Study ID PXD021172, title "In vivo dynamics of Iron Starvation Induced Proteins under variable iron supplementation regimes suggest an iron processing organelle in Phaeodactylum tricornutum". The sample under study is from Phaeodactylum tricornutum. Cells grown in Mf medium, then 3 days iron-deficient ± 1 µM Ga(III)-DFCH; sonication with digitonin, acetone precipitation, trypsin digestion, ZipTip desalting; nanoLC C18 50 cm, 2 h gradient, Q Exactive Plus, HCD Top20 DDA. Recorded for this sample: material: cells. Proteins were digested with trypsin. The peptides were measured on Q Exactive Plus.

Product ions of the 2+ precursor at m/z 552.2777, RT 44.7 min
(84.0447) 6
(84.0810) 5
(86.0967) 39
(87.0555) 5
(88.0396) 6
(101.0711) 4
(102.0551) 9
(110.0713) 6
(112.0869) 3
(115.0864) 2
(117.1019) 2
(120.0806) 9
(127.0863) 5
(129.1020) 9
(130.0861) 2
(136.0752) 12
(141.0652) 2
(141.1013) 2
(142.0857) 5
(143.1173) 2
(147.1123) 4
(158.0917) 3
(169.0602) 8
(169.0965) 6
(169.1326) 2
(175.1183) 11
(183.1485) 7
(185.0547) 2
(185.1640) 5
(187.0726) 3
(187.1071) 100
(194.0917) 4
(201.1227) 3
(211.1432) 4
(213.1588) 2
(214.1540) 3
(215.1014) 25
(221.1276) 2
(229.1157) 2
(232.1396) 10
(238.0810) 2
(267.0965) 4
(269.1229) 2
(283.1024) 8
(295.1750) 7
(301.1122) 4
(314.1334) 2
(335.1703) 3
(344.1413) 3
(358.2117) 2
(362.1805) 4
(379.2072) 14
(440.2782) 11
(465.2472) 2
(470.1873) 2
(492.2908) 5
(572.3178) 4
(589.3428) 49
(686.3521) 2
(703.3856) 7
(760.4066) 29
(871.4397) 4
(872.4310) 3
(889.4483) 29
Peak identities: 175.1183 = y_1+ | 232.1396 = y_2+ | 379.2072 = y_3+ | 492.2908 = y_4+ | 589.3428 = y_5+ | 295.1750 = y_5++ | 703.3856 = y_6+ | 760.4066 = y_7+ | 889.4483 = y_8+ | 215.1014 = b_2+ | 344.1413 = b_3+ | 158.0917 = y_1-NH3+ | 362.1805 = y_3-NH3+ | 572.3178 = y_5-NH3+ | 686.3521 = y_6-NH3+ | 871.4397 = y_8-H2O+ | 88.0396 = a_1+ | 187.1071 = a_2+ | 183.1485 = int(PI-CO) | 201.1227 = int(VE-CO) | 211.1432 = int(PI) | 229.1157 = int(VE) | 269.1229 = int(GNP) | 283.1024 = int(EGN-H2O) | 301.1122 = int(EGN) | 358.2117 = int(PIF) | 84.0447 = imm. E-H2O | 86.0967 = imm. L/I | 87.0555 = imm. N | 102.0551 = imm. E | 112.0869 = imm. R-NH3 | 120.0806 = imm. F
Possible sequences:
* DVEGNPIFGR, near certain
Chemical formula: C48H74N14O16; Mass error: +0.1 ppm; Matched intensity: 77%; Cleavages seen: 8 of 9; Order not fixed by the main ion series: D1-V2